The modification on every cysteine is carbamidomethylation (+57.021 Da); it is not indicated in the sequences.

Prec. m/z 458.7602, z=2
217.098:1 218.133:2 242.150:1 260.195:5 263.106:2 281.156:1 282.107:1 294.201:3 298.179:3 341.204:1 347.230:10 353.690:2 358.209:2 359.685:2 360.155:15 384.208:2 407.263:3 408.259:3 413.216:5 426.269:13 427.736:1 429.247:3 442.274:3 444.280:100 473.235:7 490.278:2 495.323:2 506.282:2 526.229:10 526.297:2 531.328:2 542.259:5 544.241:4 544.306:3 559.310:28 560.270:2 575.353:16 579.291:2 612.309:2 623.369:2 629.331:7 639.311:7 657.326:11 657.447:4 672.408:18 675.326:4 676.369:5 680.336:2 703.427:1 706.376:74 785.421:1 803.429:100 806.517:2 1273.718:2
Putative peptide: IPFDPSLK
Estimated confidence: possible
Other candidates: LPFDPSLK - possible
These differ only by I and L, which have the same mass.
Identified fragments (top candidate): y2 at 260.195, y3 at 347.230, y4 at 444.280, y5 at 559.310, y6 at 706.376, y6^2 at 353.690, y7 at 803.429, b3 at 358.209, b4 at 473.235, b6 at 657.326, y4-H2O at 426.269, y7-H2O at 785.421, b6-H2O at 639.311, a6 at 629.331, internal PFD at 360.155, internal PFDPS at 544.241

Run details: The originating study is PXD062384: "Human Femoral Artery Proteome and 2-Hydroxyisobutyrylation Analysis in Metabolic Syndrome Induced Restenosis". The origin of the sample is Homo sapiens. Cleaved with trypsin. These spectra were measured on timsTOF Pro. Fragments with a clear isotope pattern were recalculated as singly charged ions.